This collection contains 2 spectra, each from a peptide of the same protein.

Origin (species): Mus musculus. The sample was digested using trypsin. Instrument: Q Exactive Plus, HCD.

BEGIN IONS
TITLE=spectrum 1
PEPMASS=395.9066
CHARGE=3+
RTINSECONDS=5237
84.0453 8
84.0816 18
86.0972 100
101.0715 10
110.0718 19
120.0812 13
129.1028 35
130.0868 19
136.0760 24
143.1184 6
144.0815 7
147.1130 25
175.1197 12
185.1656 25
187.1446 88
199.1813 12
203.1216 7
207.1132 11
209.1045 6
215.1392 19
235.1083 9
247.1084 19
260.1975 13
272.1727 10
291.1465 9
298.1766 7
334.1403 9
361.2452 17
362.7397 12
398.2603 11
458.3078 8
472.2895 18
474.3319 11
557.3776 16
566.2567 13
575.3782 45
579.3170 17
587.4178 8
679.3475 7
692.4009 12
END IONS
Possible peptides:
1) QYVAHILTLK | 99%
Matched peaks: 147.1130 (y1+), 260.1975 (y2+), 361.2452 (y3+), 474.3319 (y4+), 587.4178 (y5+), 362.7397 (y6++), 398.2603 (y7++), 129.1028 (y1-H2O+), 130.0868 (y1-NH3+), 291.1465 (b5-H2O++), 101.0715 (a1+), 84.0453 (imm Q-NH3), 84.0816 (imm K-NH3), 86.0972 (imm L/I), 110.0718 (imm H), 136.0760 (imm Y)

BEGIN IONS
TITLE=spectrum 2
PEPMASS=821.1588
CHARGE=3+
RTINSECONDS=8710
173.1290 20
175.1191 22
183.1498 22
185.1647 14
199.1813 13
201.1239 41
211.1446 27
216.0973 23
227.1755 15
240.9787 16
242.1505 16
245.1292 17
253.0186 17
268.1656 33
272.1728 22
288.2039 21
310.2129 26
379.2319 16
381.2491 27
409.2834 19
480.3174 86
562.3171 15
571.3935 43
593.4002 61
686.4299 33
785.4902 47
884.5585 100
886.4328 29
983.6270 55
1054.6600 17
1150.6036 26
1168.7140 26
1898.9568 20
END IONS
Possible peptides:
1) APVIVIPQSSLSTNAVVVDLGLIR | 99%
Matched peaks: 175.1191 (y1+), 288.2039 (y2+), 571.3935 (y5+), 785.4902 (y7+), 884.5585 (y8+), 983.6270 (y9+), 1054.6600 (y10+), 1168.7140 (y11+), 268.1656 (b3+), 381.2491 (b4+), 480.3174 (b5+), 593.4002 (b6+), 173.1290 (internal-SL-CO), 183.1498 (internal-IP-CO), 199.1813 (internal-LI-CO), 201.1239 (internal-SL), 211.1446 (internal-IP), 216.0973 (internal-QS), 227.1755 (internal-LI), 310.2129 (internal-PVI), 409.2834 (internal-PVIV)

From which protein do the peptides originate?
Intermembrane lipid transfer protein VPS13C (Vps13c, Q8BX70).